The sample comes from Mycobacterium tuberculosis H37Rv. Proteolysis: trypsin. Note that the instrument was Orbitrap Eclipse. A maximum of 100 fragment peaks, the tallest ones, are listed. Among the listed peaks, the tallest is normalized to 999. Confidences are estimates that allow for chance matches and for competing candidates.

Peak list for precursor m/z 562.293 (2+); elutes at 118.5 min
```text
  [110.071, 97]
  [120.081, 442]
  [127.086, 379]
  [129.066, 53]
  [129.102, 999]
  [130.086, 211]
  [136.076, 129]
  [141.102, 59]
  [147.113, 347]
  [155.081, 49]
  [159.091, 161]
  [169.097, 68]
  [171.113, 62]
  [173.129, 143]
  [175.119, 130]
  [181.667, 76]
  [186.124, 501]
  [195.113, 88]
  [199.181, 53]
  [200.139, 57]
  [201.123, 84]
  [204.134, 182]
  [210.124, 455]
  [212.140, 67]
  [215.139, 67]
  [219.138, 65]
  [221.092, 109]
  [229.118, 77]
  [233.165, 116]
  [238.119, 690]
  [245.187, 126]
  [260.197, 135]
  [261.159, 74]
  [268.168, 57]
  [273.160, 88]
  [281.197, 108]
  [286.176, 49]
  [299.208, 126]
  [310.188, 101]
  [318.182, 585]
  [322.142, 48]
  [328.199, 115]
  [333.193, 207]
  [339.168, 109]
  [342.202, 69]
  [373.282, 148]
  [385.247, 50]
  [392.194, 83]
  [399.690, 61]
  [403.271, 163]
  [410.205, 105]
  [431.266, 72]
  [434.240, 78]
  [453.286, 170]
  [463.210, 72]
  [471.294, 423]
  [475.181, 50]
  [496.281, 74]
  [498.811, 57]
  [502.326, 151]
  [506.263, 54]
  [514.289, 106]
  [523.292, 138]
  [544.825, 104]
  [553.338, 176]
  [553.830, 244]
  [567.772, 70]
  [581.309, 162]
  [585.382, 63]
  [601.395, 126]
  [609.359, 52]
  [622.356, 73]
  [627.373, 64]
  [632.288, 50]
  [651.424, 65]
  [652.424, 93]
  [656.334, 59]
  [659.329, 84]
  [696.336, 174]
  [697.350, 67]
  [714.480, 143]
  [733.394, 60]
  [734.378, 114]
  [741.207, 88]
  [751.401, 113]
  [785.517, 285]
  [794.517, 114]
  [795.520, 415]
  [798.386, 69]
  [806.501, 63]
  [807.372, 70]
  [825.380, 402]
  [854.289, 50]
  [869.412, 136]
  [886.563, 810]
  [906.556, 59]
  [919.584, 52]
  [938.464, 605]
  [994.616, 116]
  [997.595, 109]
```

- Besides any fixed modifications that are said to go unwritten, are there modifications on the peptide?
  Modifications to report: none.

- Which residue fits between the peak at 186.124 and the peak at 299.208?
  The peaks are 113.084 apart, matching leucine or isoleucine (L/I) with residue mass 113.084.

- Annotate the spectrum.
  - 147.113: y1 +K
- 333.193: y2 +W
- 434.240: y3 +T
- 581.309: y4 +F
- 696.336: y5 +D
- 825.380: y6 +E
- 938.464: y7 +I
- 186.124: b2 +GK
- 299.208: b3 +I
- 129.102: y1-H2O
- 130.086: y1-NH3
- 807.372: y6-H2O
- 169.097: b2-NH3
- 281.197: b3-H2O
- 120.081: Imm-F
- 159.091: Imm-W

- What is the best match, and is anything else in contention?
  GKIEDFTWK (firm, 99%)